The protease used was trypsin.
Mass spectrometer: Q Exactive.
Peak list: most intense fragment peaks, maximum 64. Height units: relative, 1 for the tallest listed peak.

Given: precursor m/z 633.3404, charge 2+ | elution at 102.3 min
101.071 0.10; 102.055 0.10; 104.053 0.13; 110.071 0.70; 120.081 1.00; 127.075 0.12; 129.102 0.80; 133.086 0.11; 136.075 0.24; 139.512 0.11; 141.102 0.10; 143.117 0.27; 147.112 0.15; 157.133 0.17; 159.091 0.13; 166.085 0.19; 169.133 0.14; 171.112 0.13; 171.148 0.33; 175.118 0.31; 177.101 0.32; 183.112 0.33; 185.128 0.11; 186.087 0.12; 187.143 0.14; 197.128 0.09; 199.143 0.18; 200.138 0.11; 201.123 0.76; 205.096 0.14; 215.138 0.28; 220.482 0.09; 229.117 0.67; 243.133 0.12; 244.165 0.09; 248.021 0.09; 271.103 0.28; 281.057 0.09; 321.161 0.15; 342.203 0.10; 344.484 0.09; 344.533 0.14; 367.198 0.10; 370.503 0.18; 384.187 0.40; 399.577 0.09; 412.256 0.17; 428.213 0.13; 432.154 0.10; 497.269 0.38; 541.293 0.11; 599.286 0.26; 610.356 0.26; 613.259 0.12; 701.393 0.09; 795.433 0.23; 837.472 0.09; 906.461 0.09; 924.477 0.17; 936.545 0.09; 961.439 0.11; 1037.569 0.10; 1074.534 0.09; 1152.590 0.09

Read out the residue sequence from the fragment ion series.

The precursor m/z of 633.3404 at charge 2+ translates to a neutral mass of 1264.666 Da.

With water plus a proton (19.018) as the starting point, the y ladder from the C-terminus reads:
y2 271.103: +252.085 = a gap that could be D + H
y3 384.187: +113.084 = L/I
y4 497.269: +113.082 = L/I
y5 610.356: +113.087 = L/I
y7 795.433: +185.077 = a gap that could be A + N, or G + Q
y8 924.477: +129.044 = E
y9 1037.569: +113.092 = L/I
y10 1152.590: +115.021 = D
The whole peptide (MH+) lies 113.08 above the last y ion, matching L/I

The b-ion series, read from the N-terminus, with a start of 1.007 (one proton):
b2 229.117: +228.110 = a gap that could be D + L/I, or E + V, or M + P
b3 342.203: +113.086 = L/I

Together the steps give LDLE(185.077 Da)LLL(252.085 Da), with each open stretch written as its mass. L = Leu or Ile.

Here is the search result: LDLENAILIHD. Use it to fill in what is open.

Gap 185.077 -> NA (185.080)
Gap 252.085 -> HD (252.086)
Peptide mass: 1264.666 Da (calculated).

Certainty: near certain
What each peak is: {"201.123": "a2", "110.071": "immonium H", "229.117": "b2", "384.187": "y3", "497.269": "y4", "271.103": "y2", "610.356": "y5", "795.433": "y7", "412.256": "int. NAIL", "924.477": "y8", "428.213": "int. LENA", "102.055": "immonium E", "342.203": "b3", "1037.569": "y9", "906.461": "y8-18", "1152.590": "y10"}